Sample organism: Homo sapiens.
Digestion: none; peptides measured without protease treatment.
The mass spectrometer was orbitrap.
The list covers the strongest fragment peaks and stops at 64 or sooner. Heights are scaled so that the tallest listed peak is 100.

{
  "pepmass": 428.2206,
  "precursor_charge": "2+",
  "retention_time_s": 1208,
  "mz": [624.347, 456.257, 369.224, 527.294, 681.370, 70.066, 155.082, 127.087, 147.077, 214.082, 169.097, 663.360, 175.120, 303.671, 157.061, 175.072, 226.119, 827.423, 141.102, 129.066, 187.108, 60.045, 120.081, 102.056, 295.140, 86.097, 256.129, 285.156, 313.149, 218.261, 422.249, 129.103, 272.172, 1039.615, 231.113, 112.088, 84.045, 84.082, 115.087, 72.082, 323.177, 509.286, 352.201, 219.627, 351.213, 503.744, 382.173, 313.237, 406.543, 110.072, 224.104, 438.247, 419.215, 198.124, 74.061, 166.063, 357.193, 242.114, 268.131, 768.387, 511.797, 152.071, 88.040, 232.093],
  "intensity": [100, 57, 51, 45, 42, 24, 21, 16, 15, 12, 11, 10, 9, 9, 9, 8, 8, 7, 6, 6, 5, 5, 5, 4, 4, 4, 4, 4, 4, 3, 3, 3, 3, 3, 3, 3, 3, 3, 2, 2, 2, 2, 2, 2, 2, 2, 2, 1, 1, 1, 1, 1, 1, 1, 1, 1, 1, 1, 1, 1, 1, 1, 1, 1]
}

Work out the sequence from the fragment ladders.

A precursor at m/z 428.2206 with charge 2+ means a neutral mass of 854.427 Da.

y series, C-terminal residue first, counted from water plus a proton (19.018):
y1 175.120: +156.102 = R
y2 272.172: +97.052 = P
y3 369.224: +97.052 = P
y4 456.257: +87.033 = S
y5 527.294: +71.037 = A
y6 624.347: +97.053 = P
y7 681.370: +57.023 = G
What is left from the last y ion to MH+: 174.06 = tentatively A + C, or S + S, order unknown

b ions read from the N-terminal end; the starting point is a proton (1.007):
b2 175.072: +174.065 = tentatively A + C, or S + S, order unknown
b3 232.093: +57.021 = G

The steps fix {174.065}GPASPPR, where a mass stands for residues that they leave open.

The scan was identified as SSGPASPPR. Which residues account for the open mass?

Gap 174.065 -> SS (174.064)
The peptide's calculated mass is 854.425 Da.

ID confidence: 99%
Peak assignments: a1 = 60.045, immonium P = 70.066, immonium R-NH3 = 112.088, internal GP-CO = 127.087, internal PA-CO = 141.102, a2 = 147.077, internal GP = 155.082, b2-H2O = 157.061, internal PA = 169.097, b2 = 175.072, y1 = 175.120, b3-H2O = 214.082, y4-H2O++ = 219.627, internal SGP-H2O = 224.104, internal GPA = 226.119, b3 = 232.093, internal SGP = 242.114, internal PAS = 256.129, y2 = 272.172, y6-H2O++ = 303.671, internal SGPA = 313.149, y3-H2O = 351.213, y3-NH3 = 352.201, y3 = 369.224, b5-H2O = 382.173, precursor-H2O++ = 419.215, y4-H2O = 438.247, y4 = 456.257, y5-H2O = 509.286, y5 = 527.294, y6 = 624.347, y7-H2O = 663.360, y7 = 681.370